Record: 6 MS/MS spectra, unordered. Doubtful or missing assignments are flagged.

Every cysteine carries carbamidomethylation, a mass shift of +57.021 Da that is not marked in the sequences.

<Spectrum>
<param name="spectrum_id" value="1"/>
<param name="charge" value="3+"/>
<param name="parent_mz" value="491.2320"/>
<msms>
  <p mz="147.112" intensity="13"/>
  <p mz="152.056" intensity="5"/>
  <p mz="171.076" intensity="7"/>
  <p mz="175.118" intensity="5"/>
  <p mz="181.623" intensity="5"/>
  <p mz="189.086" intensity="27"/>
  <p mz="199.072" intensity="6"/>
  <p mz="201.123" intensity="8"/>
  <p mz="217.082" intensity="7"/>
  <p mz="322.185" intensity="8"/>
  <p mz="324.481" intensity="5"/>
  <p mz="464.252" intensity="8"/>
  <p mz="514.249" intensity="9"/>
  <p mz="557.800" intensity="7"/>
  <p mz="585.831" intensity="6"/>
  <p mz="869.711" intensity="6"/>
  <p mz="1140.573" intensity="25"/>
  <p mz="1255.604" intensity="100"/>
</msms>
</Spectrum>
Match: SEDLASFRDEFR
Conf.: 0.90
Other candidates: -
Assigned peaks: 1255.604: y10, 189.086: a2, 1140.573: y9, 514.249: y8(2+), 322.185: y2, 217.082: b2, 199.072: b2-H2O, 175.118: y1

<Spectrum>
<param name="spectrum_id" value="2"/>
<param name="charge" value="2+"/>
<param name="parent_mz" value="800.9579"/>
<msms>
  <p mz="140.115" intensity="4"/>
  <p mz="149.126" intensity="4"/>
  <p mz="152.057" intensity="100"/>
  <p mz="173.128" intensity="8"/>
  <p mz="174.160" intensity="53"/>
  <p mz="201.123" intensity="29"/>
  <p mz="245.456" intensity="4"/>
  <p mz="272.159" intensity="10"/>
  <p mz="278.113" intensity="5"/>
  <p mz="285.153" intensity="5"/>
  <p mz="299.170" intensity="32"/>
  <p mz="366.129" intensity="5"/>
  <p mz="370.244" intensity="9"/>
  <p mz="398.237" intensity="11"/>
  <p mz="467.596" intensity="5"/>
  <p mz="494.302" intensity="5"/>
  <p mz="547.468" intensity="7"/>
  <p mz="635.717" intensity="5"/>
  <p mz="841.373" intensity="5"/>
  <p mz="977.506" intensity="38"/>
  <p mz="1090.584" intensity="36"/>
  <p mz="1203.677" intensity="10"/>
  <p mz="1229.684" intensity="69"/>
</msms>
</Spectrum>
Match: IGQVIIGTCATGVALK
Conf.: 0.90
Other candidates: -
Assigned peaks: 977.506: y10, 1090.584: y11, 299.170: b3, 398.237: b4, 272.159: internal IGT, 1203.677: y12, 370.244: a4, 285.153: internal GQV

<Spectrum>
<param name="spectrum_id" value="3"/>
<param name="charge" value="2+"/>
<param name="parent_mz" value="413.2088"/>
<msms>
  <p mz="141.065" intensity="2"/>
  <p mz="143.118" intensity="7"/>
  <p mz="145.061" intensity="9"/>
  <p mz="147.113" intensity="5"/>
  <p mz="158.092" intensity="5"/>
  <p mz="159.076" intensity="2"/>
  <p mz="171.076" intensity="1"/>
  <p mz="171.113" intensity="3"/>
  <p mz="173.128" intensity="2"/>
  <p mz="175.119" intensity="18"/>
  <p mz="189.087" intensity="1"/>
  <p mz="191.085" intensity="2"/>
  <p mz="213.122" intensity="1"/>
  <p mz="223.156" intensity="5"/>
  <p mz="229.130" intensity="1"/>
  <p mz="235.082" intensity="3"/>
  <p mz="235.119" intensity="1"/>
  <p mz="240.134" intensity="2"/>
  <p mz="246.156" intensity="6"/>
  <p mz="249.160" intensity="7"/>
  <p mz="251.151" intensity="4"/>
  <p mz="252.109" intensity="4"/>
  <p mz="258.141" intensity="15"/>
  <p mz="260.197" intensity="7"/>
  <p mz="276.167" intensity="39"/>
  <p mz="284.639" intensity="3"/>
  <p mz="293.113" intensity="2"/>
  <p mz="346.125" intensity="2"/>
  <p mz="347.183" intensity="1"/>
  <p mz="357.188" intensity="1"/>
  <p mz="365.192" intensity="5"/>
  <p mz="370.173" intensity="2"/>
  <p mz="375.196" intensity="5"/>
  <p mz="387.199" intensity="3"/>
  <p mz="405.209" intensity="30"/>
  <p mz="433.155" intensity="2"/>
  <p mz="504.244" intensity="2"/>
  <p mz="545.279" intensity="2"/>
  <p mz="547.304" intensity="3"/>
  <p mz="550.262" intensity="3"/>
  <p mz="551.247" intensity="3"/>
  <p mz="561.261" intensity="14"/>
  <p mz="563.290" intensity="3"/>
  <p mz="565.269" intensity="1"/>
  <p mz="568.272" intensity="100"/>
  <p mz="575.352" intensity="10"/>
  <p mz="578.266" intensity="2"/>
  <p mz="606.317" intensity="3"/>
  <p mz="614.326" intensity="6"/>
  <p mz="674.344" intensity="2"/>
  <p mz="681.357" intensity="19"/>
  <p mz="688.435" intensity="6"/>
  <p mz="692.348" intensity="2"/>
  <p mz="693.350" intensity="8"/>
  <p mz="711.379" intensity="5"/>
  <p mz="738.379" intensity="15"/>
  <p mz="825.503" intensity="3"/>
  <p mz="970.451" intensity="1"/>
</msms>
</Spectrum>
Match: SGLYETR
Conf.: 0.99
Other candidates: -
Assigned peaks: 568.272: y4, 276.167: y2, 405.209: y3, 681.357: y5, 175.119: y1, 738.379: y6, 258.141: b3, 145.061: b2, 143.118: internal GL-CO, 158.092: y1-NH3, 387.199: y3-H2O, 284.639: y4(2+), 551.247: y4-NH3, 171.113: internal GL, 550.262: y4-H2O, 293.113: internal YE, 240.134: b3-H2O

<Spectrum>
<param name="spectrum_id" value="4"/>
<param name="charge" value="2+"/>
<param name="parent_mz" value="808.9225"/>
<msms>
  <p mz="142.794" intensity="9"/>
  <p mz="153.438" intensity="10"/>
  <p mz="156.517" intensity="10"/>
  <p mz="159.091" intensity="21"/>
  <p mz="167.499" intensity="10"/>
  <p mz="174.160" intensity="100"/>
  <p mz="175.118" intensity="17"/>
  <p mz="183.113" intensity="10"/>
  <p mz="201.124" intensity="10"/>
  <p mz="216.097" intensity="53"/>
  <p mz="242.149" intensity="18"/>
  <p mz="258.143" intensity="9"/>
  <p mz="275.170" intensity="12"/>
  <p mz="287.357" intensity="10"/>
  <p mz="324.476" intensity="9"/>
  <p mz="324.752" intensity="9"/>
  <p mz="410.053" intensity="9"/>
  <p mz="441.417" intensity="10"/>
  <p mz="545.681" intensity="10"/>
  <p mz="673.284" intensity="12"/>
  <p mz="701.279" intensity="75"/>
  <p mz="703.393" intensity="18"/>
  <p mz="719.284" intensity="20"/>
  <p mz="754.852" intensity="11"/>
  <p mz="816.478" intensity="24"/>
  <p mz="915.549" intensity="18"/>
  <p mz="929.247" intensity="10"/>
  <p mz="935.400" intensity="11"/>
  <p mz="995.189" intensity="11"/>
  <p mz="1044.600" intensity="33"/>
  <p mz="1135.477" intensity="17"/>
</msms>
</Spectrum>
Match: TNEDLEVIEVSLQK
Conf.: 0.90
Other candidates: -
Assigned peaks: 216.097: b2, 1044.600: y9, 816.478: y7, 703.393: y6, 915.549: y8, 275.170: y2, 258.143: y2-NH3

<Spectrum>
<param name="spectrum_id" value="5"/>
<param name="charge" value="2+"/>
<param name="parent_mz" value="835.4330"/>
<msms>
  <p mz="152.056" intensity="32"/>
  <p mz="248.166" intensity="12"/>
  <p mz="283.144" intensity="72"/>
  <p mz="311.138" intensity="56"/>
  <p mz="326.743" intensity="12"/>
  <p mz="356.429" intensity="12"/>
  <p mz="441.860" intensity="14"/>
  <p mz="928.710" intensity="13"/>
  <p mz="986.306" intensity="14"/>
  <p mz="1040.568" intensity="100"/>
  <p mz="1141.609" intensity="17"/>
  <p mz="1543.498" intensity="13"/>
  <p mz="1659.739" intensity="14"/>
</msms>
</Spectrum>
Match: YFFATPLQQLAQDK
Conf.: 0.60
Other candidates: -
Assigned peaks: 1040.568: y9, 283.144: a2, 311.138: b2, 1141.609: y10

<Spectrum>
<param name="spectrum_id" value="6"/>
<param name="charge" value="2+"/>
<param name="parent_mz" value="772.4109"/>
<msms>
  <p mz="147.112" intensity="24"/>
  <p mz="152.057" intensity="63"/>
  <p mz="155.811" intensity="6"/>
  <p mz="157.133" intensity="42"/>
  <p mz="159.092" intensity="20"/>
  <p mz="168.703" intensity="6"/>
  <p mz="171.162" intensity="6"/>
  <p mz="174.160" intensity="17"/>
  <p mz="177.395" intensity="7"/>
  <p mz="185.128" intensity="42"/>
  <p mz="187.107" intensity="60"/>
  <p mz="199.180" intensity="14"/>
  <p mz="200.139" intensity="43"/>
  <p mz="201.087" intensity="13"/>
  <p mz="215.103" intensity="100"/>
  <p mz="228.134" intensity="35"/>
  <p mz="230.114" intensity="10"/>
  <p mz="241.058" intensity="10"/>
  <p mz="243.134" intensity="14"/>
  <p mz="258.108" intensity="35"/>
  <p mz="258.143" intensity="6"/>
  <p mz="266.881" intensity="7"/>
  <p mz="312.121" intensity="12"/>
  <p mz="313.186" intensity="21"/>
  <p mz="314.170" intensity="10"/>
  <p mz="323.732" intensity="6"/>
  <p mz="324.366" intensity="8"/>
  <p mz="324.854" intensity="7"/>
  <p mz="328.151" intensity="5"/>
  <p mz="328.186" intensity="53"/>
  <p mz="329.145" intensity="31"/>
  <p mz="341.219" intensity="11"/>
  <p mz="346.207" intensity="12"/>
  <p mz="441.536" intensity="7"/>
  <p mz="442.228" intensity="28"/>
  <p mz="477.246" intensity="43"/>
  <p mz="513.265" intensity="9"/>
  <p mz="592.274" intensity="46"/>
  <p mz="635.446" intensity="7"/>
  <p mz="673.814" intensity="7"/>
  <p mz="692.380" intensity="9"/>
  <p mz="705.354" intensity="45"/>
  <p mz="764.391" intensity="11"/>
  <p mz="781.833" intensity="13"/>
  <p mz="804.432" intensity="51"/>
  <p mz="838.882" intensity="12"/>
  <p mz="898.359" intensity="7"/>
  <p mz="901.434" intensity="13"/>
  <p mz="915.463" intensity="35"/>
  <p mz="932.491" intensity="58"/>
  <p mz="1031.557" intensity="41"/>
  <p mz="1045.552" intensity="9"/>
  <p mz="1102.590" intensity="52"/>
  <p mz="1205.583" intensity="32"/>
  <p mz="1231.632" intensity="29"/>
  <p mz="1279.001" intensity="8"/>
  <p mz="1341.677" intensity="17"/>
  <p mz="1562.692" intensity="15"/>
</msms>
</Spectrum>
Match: ALQEAVQVLDMAQK
Conf.: 0.99
Other candidates: -
Assigned peaks: 932.491: y8, 328.186: internal VLD, 1102.590: y10, 804.432: y7, 592.274: y5, 705.354: y6, 200.139: internal VQ-CO, 477.246: y4, 157.133: a2, 185.128: b2, 1031.557: y9, 915.463: y8-NH3, 228.134: internal VQ, 258.108: internal QE, 329.145: internal QEA, 1231.632: y11, 442.228: b4, 147.112: y1, 313.186: b3, 1341.677: y12-H2O, 201.087: internal EA, 346.207: y3, 341.219: internal QVL, 230.114: internal QE-CO, 513.265: b5, 258.143: y2-NH3

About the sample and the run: Sample species: Caenorhabditis elegans. enzyme=trypsin. Mass spectrometer: Q Exactive. The peak lists were processed by MaxQuant, which moves fragments of known charge to their 1+ m/z.